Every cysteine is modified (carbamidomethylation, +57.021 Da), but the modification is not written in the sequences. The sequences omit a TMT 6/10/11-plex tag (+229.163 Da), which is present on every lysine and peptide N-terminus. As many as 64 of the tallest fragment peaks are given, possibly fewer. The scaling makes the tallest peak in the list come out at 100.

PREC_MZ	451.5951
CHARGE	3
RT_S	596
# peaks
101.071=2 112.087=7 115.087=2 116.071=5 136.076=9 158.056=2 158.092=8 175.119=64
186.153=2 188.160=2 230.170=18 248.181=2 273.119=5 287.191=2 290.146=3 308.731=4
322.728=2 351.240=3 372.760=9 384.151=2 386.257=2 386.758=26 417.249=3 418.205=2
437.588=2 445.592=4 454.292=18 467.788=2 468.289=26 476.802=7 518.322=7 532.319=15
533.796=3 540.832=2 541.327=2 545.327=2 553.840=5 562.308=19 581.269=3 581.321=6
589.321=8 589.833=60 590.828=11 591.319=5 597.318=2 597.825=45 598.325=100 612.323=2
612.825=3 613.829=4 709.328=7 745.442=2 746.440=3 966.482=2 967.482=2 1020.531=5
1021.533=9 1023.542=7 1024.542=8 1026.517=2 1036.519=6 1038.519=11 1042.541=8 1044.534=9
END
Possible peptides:
#1 GKGAYQDR 0.99
Formula: C53[13C]8H99N15[15N]2O17
Theoretical neutral mass: 1351.7614 Da
Error: +1.5 ppm
Intensity explained: 44%
Protein's organism: Homo sapiens
Order not shown by the fragments: none
Annotated peaks: 101.071 [imm. Q], 112.087 [imm. R-NH3], 136.076 [imm. Y], 158.092 [y1-NH3], 175.119 [y1], 230.170 [intact tag], 273.119 [y2-NH3], 287.191 [b1], 290.146 [y2], 322.728 [b2++], 351.240 [b3++], 386.758 [b4++], 418.205 [y3], 445.592 [precursor-H2O+++], 468.289 [b5++], 532.319 [b6++], 533.796 [y7++], 581.269 [y4], 581.321 [b7-NH3++], 589.833 [b7++], 709.328 [y6]

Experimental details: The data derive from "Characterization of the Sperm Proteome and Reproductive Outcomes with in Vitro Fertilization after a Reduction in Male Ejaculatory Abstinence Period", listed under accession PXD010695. Sample: Homo sapiens. Conditions of this sample: material: sperm from semen; clinical group: normal. The sample was digested using trypsin. Acquired on Orbitrap Fusion with HCD.